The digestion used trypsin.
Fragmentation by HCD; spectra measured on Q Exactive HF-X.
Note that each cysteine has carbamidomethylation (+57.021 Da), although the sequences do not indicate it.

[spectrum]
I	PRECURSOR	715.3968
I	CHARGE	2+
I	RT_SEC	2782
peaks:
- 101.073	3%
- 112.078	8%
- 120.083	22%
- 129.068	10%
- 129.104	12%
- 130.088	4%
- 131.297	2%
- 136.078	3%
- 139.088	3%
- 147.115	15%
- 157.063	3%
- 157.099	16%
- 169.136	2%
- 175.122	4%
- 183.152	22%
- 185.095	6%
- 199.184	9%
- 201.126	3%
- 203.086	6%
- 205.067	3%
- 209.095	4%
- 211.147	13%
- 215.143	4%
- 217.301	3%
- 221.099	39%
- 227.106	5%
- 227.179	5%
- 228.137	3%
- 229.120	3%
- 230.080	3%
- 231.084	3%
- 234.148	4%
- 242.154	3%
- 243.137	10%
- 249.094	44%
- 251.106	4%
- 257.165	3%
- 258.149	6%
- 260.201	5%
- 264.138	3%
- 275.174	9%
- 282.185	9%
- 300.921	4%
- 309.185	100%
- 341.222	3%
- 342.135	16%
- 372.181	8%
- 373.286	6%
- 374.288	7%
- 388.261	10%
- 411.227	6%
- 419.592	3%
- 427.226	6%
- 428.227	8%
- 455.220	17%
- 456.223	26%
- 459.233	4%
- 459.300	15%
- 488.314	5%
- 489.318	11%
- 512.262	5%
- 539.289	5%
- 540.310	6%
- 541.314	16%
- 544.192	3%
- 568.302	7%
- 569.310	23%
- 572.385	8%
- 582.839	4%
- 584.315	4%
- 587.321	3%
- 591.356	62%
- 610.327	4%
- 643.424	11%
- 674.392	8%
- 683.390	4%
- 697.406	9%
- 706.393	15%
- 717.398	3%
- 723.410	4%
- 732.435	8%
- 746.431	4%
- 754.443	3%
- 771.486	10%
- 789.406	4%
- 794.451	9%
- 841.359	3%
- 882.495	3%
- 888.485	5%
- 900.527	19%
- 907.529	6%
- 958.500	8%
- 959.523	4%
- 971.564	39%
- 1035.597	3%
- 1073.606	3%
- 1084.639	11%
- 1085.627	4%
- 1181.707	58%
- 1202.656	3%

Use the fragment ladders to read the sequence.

The neutral mass calculated from the precursor m/z 715.3968 and charge 2+ is 1428.779 Da.

In the y series, reading runs from the C-terminus and begins at water plus a proton (19.018):
y1 147.115: +128.097 = K
y2 275.174: +128.059 = Q
y3 388.261: +113.087 = L/I
y4 459.300: +71.039 = A
y5 572.385: +113.085 = L/I
y6 643.424: +71.039 = A
y7 771.486: +128.062 = Q
y8 900.527: +129.041 = E
y9 971.564: +71.037 = A
y11 1181.707: +210.143 = a gap that could be L/I + P
Last y ion to whole peptide (MH+): 248.08 = a gap that could be M(+15.99) + T

b ions, from the N-terminus, starting at a proton (1.007):
b2 249.094: +248.087 = a gap that could be M(+15.99) + T
b4 459.233: +210.139 = a gap that could be L/I + P

Result: (248.087 Da)(210.139 Da)AEQALALQK, incomplete where a mass is shown. L is written for L/I.

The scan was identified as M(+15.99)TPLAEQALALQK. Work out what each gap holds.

248.087 Da is M(+15.99)T, whose residues add up to 248.083.
210.139 Da is PL, whose residues add up to 210.137.
Calculated mass 1428.765 Da; observed 1428.779 Da.

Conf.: 0.90
Fragment ions:
101.073,imm. Q
129.104,y1-H2O
130.088,y1-NH3
147.115,y1
185.095,b2-CH4SO
221.099,a2
231.084,b2-H2O
249.094,b2
257.165,y2-H2O
258.149,y2-NH3
275.174,y2
282.185,PLA internal
388.261,y3
411.227,PLAE internal
459.233,b4
459.300,y4
512.262,b5-H2O
539.289,PLAEQ internal
572.385,y5
582.839,y11-NH3^2
591.356,y11^2
610.327,PLAEQA internal
643.424,y6
706.393,p-H2O^2
771.486,y7
900.527,y8
971.564,y9
1181.707,y11
Looks chimeric with: LLENNIGQTLVSK (2+, m/z 714.92): b2 227.179, y2 234.148, b5 584.315, y7 732.435, y10 1073.606, y11 1202.656